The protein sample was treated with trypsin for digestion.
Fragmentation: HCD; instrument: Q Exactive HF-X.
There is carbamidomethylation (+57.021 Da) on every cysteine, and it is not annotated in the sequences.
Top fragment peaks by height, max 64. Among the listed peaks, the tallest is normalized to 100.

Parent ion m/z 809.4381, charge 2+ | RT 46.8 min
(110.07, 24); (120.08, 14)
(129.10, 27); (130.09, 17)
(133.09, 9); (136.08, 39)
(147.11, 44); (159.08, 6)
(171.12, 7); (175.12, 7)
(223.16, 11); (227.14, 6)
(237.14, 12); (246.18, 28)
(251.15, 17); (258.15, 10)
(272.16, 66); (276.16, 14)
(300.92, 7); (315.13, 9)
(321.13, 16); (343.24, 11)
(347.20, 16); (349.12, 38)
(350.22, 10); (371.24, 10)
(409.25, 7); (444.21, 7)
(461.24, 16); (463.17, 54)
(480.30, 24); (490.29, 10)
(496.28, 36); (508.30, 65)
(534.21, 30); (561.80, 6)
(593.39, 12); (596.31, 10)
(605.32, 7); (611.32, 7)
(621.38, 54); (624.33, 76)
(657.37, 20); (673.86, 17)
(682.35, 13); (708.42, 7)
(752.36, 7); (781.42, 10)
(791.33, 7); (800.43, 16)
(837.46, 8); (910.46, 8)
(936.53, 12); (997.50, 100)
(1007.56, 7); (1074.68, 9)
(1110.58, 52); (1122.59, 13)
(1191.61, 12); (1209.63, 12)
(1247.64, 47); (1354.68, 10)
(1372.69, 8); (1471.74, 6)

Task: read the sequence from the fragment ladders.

The neutral mass of the precursor (m/z 809.4381, 2+) is 1616.862 Da.

The y ladder begins at 19.018 (water plus a proton) and is read from the C-terminus:
y1 147.11: +128.09 = K
y2 246.18: +99.07 = V
y3 409.25: +163.07 = Y
y4 496.28: +87.03 = S
y5 611.32: +115.04 = D
y6 682.35: +71.03 = A
y7 781.42: +99.07 = V
y8 910.46: +129.04 = E
y9 997.50: +87.04 = S
y10 1110.58: +113.08 = L/I
y11 1247.64: +137.06 = H
Whole peptide (MH+) minus the last y ion: 370.23 = unidentified residues

b series, reading in from the N-terminus, initial value a proton (1.007):
b2 159.08: +158.07 = possibly A + S, or G + T (order not shown)
b3 272.16: +113.08 = L/I
b4 371.24: +99.08 = V
b5 508.30: +137.06 = H
b6 621.38: +113.08 = L/I
b7 708.42: +87.04 = S
b8 837.46: +129.04 = E
b9 936.53: +99.07 = V
b10 1007.56: +71.03 = A
b11 1122.59: +115.03 = D
b12 1209.63: +87.04 = S
b13 1372.69: +163.06 = Y
b14 1471.74: +99.05 = V
Between the last b ion and the whole peptide (MH+ - H2O): 128.12 = K

Reading, N- to C-terminus: [158.07 Da]LVHLSEVADSYVK (unresolved stretches are given as masses). L = Leu or Ile.

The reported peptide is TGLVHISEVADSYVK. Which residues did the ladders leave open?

- TG: calculated 158.069, observed 158.07
Peptide mass: 1616.841 Da (calculated).

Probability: 99%
Identified fragments:
110.07: Imm-H
129.10: y(1)-H2O+
130.09: y(1)-NH3+
136.08: Imm-Y
147.11: y(1)+
159.08: b(2)+
171.12: internal-GL
223.16: internal-HI-CO
237.14: internal-VH
246.18: y(2)+
251.15: internal-HI
272.16: b(3)+
343.24: a(4)+
350.22: internal-LVH
371.24: b(4)+
409.25: y(3)+
480.30: a(5)+
490.29: b(5)-H2O+
496.28: y(4)+
508.30: b(5)+
561.80: b(11)++
593.39: a(6)+
596.31: b(12)-H2O++
605.32: b(12)++
611.32: y(5)+
621.38: b(6)+
624.33: y(11)++
673.86: y(12)++
682.35: y(6)+
708.42: b(7)+
781.42: y(7)+
800.43: prec-H2O++
837.46: b(8)+
910.46: y(8)+
936.53: b(9)+
997.50: y(9)+
1007.56: b(10)+
1110.58: y(10)+
1122.59: b(11)+
1191.61: b(12)-H2O+
1209.63: b(12)+
1247.64: y(11)+
1354.68: b(13)-H2O+
1372.69: b(13)+
1471.74: b(14)+